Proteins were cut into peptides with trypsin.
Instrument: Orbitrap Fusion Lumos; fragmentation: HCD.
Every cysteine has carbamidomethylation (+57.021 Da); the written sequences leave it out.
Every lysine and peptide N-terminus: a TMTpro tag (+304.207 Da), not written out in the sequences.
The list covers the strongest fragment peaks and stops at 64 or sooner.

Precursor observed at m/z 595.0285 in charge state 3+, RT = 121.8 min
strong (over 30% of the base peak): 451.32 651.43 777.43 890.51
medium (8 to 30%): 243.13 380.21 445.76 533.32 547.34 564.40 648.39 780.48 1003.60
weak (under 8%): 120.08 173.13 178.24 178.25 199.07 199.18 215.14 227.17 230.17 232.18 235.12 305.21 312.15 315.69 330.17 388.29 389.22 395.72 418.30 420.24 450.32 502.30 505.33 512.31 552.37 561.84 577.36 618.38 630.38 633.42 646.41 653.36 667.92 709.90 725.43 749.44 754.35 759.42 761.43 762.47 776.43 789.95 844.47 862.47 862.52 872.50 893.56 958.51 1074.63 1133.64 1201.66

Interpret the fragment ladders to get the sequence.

The precursor ion (m/z 595.0285, charge 3+) has a neutral mass of 1782.064 Da.

The y series is read from the C-terminus and starts from water plus a proton (19.018):
y1 451.32: +432.30 = K(+304.21)
y2 564.40: +113.08 = L/I
y3 651.43: +87.03 = S
y4 780.48: +129.05 = E
y5 893.56: +113.08 = L/I
From the final y ion to the whole peptide (MH+): 889.51 = an unassigned stretch

b series, reading in from the N-terminus, initial value a proton (1.007):
b1 418.30: +417.29 = L/I with the terminal +304.21
b2 547.34: +129.04 = E
b3 648.39: +101.05 = T
b4 777.43: +129.04 = E
b5 890.51: +113.08 = L/I
b6 1003.60: +113.09 = L/I

Peptide match LETEILESLK; calc. mass 1782.064 Da. Note that the steps do not separate L from I.

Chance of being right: 99%
Ion assignments:
777.43: b4
451.32: y1
890.51: b5
651.43: y3
564.40: y2
780.48: y4
547.34: b2
1003.60: b6
243.13: internal EI
648.39: b3
312.15: internal LES-H2O
1201.66: b8-H2O
762.47: y4-H2O
418.30: b1
893.56: y5
630.38: b3-H2O
305.21: tag ion
759.42: b4-H2O
749.44: a4
633.42: y3-H2O
227.17: internal IL
215.14: internal EI-CO
330.17: internal LES
862.52: a5
199.18: internal IL-CO
872.50: b5-H2O